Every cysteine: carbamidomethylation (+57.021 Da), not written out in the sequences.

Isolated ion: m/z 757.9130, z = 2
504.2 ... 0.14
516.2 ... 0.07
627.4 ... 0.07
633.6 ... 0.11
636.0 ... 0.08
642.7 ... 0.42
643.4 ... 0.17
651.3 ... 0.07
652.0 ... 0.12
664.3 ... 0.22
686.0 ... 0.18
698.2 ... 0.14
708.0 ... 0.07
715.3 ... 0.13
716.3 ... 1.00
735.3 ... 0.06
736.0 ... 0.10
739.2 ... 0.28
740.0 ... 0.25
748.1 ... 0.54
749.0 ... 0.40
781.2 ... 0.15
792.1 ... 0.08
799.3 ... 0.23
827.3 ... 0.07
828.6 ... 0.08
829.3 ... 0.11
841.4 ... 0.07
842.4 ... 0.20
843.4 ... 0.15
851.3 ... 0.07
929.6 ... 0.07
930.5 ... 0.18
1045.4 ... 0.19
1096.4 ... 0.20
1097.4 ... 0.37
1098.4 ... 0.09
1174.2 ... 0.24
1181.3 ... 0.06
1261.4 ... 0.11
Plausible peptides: {"VLQEDTLPDLHTK[+6.0201]": "almost certain"}
PTMs: a heavy SILAC label on K13; Molecular formula: C60[13C]6H109N17O23; Calculated monoisotopic mass: 1513.8084 Da; Precursor mass error: +2.0 ppm; Neutral mass: 1513.811 Da; Order not fixed by the main ion series: V1-L2, P8-D9, L10-H11, T12-K13
Fragment assignments:
504.2 ... 0.14 y4
516.2 ... 0.07 ?
627.4 ... 0.07 ?
633.6 ... 0.11 ?
636.0 ... 0.08 ?
642.7 ... 0.42 y11-H2O^2
643.4 ... 0.17 ?
651.3 ... 0.07 ?
652.0 ... 0.12 y11^2
664.3 ... 0.22 ?
686.0 ... 0.18 b6
698.2 ... 0.14 y6-H2O
708.0 ... 0.07 ?
715.3 ... 0.13 ?
716.3 ... 1.00 y6
735.3 ... 0.06 ?
736.0 ... 0.10 ?
739.2 ... 0.28 ?
740.0 ... 0.25 ?
748.1 ... 0.54 ?
749.0 ... 0.40 ?
781.2 ... 0.15 b7-H2O
792.1 ... 0.08 ?
799.3 ... 0.23 b7
827.3 ... 0.07 ?
828.6 ... 0.08 ?
829.3 ... 0.11 y7
841.4 ... 0.07 ?
842.4 ... 0.20 ?
843.4 ... 0.15 ?
851.3 ... 0.07 ?
929.6 ... 0.07 ?
930.5 ... 0.18 y8
1045.4 ... 0.19 y9
1096.4 ... 0.20 a10
1097.4 ... 0.37 ?
1098.4 ... 0.09 ?
1174.2 ... 0.24 y10
1181.3 ... 0.06 ?
1261.4 ... 0.11 b11

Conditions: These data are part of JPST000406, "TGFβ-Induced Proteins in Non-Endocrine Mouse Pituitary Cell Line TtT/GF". The sample was sourced from Mus musculus. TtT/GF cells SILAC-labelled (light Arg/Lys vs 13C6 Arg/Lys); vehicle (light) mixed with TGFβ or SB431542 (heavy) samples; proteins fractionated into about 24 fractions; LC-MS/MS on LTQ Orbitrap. Recorded for this sample: strain: TtT/GF; material: cultured cells; silac mix: vehicle (light) and SB431542 TGFβ receptor I inhibitor (heavy); fraction: fraction 4. Peptides were generated by digestion with trypsin. The measurements were made on LTQ Orbitrap. Fragment m/z values are accurate only to about 0.5.